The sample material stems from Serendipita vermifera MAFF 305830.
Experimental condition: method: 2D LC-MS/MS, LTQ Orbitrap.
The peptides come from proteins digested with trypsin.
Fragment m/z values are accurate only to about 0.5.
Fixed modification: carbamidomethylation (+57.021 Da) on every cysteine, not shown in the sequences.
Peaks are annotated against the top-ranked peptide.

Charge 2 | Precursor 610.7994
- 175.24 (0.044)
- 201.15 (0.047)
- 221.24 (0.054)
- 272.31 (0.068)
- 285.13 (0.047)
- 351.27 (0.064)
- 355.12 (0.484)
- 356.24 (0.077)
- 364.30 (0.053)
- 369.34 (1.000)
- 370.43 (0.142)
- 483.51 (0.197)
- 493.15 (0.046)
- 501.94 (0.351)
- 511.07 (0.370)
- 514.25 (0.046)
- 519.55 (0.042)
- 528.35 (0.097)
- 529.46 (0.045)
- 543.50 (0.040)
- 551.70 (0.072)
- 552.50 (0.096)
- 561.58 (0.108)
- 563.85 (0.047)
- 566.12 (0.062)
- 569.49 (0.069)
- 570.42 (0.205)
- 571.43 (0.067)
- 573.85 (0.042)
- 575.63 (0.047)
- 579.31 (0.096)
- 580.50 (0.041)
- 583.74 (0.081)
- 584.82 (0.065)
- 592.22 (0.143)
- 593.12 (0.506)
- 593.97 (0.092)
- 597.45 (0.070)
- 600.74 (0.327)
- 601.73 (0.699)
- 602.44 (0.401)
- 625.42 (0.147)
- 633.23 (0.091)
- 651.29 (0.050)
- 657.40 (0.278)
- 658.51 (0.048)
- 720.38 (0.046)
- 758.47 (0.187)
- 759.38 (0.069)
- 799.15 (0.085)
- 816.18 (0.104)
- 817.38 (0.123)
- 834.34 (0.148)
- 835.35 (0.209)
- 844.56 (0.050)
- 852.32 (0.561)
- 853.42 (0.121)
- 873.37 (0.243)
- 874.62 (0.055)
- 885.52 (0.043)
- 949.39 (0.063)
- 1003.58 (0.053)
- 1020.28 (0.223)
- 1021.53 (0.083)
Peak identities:
- y1, 175.24
- y2, 272.31
- y3, 369.34
- y4, 483.51
- y5, 570.42
- y6, 657.40
- y7, 758.47
- y8, 873.37
- y9^2, 511.07
- y10^2, 561.58
- b2, 201.15
- b6, 651.29
- b8, 852.32
- b9, 949.39
- y3-18, 351.27
- y9-17, 1003.58
- y9-18^2, 501.94
- b6-18, 633.23
- b7-18, 720.38
- b8-18, 834.34
- b8-17, 835.35
- y10-18^2 or y5-18, 552.50
- prec-18^2, 601.73
- y3 isotope, 370.43
- y5 isotope, 571.43
- y6 isotope, 658.51
- y7 isotope, 759.38
- b8 isotope, 853.42
Peptide matches:
1. VTFDTSSNPPR | secure
Calculated monoisotopic mass: 1219.5833 Da
Share of listed intensity explained: 58%
Cleavages seen: 10 of 10
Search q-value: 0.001
Protein match: GMC oxidoreductase (M408DRAFT_14623, A0A0C3BIX6)
Protein positions: 277-287
Species: Serendipita vermifera